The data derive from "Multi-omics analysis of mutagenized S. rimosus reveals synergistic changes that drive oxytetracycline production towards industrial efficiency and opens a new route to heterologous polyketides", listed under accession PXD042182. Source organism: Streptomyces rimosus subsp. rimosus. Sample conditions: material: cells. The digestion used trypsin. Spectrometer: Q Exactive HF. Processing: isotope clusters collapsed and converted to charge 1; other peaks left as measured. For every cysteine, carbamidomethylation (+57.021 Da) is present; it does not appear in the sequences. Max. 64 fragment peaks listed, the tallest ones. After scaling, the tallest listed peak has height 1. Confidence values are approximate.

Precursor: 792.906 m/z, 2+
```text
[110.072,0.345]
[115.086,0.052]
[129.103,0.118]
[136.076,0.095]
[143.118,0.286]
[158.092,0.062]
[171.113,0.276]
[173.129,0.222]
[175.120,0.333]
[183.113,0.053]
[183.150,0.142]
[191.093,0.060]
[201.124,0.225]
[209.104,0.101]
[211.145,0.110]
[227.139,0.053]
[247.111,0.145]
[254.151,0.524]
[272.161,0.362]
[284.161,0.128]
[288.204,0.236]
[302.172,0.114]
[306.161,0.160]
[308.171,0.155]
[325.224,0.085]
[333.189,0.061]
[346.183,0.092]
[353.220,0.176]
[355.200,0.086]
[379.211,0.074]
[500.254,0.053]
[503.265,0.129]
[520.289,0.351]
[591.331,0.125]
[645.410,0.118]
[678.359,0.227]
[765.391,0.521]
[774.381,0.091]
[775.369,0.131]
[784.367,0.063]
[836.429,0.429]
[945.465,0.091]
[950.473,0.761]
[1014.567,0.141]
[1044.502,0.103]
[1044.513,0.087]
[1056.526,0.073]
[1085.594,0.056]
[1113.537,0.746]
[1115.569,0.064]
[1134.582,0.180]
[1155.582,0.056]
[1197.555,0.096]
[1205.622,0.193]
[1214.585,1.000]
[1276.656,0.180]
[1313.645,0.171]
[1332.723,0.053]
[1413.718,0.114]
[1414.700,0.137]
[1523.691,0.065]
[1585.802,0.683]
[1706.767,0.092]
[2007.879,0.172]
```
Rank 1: AVTVTYNASSAPTFR
Estimated confidence: secure, 99%
Calculated monoisotopic mass: 1583.7944 Da
Matched intensity: 60%
Order not shown by the fragments: A1-V2, P12-F14
What each peak is:
```text
[110.072,0.345] <none>
[115.086,0.052] <none>
[129.103,0.118] <none>
[136.076,0.095] <immonium Y>
[143.118,0.286] <a2>
[158.092,0.062] <y1-NH3>
[171.113,0.276] <b2>
[173.129,0.222] <VT-CO internal>
[175.120,0.333] <y1>
[183.113,0.053] <VT-H2O internal>
[183.150,0.142] <none>
[191.093,0.060] <none>
[201.124,0.225] <VT internal>
[209.104,0.101] <none>
[211.145,0.110] <none>
[227.139,0.053] <none>
[247.111,0.145] <none>
[254.151,0.524] <b3-H2O>
[272.161,0.362] <b3>
[284.161,0.128] <TVT-H2O internal>
[288.204,0.236] <none>
[302.172,0.114] <TVT internal>
[306.161,0.160] <none>
[308.171,0.155] <none>
[325.224,0.085] <none>
[333.189,0.061] <none>
[346.183,0.092] <none>
[353.220,0.176] <b4-H2O>
[355.200,0.086] <none>
[379.211,0.074] <none>
[500.254,0.053] <none>
[503.265,0.129] <y4-NH3>
[520.289,0.351] <y4>
[591.331,0.125] <y5>
[645.410,0.118] <none>
[678.359,0.227] <y6>
[765.391,0.521] <y7>
[774.381,0.091] <none>
[775.369,0.131] <none>
[784.367,0.063] <none>
[836.429,0.429] <y8>
[945.465,0.091] <none>
[950.473,0.761] <y9>
[1014.567,0.141] <none>
[1044.502,0.103] <none>
[1044.513,0.087] <none>
[1056.526,0.073] <none>
[1085.594,0.056] <none>
[1113.537,0.746] <y10>
[1115.569,0.064] <none>
[1134.582,0.180] <none>
[1155.582,0.056] <none>
[1197.555,0.096] <y11-NH3>
[1205.622,0.193] <none>
[1214.585,1.000] <y11>
[1276.656,0.180] <none>
[1313.645,0.171] <y12>
[1332.723,0.053] <none>
[1413.718,0.114] <none>
[1414.700,0.137] <y13>
[1523.691,0.065] <none>
[1585.802,0.683] <none>
[1706.767,0.092] <none>
[2007.879,0.172] <none>
```